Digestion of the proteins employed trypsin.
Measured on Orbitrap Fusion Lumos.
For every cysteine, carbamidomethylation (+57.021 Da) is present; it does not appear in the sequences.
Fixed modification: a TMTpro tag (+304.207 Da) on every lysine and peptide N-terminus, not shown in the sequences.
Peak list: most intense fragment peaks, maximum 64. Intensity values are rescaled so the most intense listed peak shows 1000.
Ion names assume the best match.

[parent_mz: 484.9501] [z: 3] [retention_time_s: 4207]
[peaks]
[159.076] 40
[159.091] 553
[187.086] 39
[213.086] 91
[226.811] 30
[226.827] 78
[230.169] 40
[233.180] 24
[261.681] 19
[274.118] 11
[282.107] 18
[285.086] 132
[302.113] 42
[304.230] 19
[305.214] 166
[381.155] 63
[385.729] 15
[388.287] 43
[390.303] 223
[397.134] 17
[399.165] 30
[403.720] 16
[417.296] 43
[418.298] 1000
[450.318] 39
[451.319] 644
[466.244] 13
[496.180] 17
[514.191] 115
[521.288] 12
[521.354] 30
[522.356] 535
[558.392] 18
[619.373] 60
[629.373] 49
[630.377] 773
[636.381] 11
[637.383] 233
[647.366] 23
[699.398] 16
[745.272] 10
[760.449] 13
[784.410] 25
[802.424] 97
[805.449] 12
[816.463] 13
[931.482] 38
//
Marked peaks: 451.32 is y1 +K; 522.36 is y2 +A; 261.68 is y2^2; 637.38 is y3 +D; 418.30 is b1 +L; 630.38 is b3 +PD; 816.46 is b4 +W; 931.48 is b5 +D; 619.37 is y3-H2O; 805.45 is y4-H2O; 403.72 is y4-NH3^2; 390.30 is a1; 213.09 is internal PD; 274.12 is internal DW-CO; 302.11 is internal DW; 399.17 is internal PDW; 514.19 is internal PDWD; 159.09 is W immonium; 305.21 is tag ion
Best match: LPDWDAK 0.99
Precursor mass error: +1.0 ppm
Explained intensity: 82%
Bond coverage: 5 of 6
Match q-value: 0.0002
Neutral mass: 1451.828 Da